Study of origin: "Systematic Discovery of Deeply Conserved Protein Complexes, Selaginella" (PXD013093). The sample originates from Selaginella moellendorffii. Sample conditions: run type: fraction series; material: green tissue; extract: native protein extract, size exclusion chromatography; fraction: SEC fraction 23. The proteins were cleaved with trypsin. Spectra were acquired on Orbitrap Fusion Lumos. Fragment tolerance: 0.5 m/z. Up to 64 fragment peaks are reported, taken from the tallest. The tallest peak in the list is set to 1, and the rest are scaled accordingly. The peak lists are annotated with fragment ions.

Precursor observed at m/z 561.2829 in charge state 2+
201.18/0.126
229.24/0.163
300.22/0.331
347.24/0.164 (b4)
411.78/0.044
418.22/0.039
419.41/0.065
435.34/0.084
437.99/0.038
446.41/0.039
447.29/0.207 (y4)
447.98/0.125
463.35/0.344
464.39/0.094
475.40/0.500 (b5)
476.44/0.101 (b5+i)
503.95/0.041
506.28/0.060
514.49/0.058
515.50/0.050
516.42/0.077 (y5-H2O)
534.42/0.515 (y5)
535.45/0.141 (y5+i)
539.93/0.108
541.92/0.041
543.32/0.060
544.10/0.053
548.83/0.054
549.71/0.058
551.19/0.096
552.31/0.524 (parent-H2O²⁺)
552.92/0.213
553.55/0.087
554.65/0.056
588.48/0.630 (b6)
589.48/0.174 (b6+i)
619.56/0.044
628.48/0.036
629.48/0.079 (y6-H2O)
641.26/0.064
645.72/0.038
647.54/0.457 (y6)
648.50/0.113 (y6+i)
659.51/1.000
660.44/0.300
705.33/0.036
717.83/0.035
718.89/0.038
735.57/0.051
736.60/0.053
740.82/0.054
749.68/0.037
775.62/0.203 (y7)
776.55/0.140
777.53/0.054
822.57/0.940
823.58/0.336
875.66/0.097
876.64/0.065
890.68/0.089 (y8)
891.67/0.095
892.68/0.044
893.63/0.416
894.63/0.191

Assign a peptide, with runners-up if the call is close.
GSSDKISSQGR
Conf.: 95%

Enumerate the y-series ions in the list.
y4, y5, y6, y7 and y8.